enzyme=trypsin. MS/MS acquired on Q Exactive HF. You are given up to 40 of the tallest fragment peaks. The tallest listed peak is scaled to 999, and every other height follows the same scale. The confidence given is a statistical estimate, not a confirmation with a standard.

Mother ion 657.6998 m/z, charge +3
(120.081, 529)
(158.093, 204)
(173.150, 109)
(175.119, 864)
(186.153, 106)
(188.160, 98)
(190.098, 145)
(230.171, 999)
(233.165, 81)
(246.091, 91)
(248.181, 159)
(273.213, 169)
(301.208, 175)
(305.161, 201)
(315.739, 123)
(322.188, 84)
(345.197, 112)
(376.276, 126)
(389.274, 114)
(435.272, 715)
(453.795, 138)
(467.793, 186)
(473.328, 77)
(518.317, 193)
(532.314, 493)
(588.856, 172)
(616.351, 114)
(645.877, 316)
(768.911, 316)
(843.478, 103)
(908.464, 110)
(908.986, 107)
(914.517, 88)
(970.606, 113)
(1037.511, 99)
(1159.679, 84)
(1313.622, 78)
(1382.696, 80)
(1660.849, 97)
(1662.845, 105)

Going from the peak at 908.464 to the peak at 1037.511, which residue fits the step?
For a gap of 129.047, the match is glutamate (E), with residue mass 129.043.

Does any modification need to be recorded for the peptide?
Yes, it carries a TMT 6/10/11-plex tag on the N-terminus and a TMT 6/10/11-plex tag on K2.

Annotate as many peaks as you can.
intact tag	230.17
y1	175.12
y3	435.27
F immonium	120.08
b5²⁺	532.31
b9²⁺	768.91
b7²⁺	645.88
y1-NH3	158.09
y2-NH3	305.16
b4²⁺	467.79
b1	301.21
b6²⁺	588.86
a1	273.21
y7	908.46
y8	1037.51
internal NM	246.09
y2	322.19
b6-NH3	1159.68
y10	1313.62

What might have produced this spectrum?
#1 (+229.16)-AK(+229.16)FEELNMDLFR	99%

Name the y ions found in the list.
y1, y2, y3, y7, y8 and y10.

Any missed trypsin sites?
Missed after K2; count 1.

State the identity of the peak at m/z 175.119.
m/z 175.119 is y1: the last residue (R), charge 1+.

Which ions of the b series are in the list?
b1, b4, b5, b6, b7 and b9.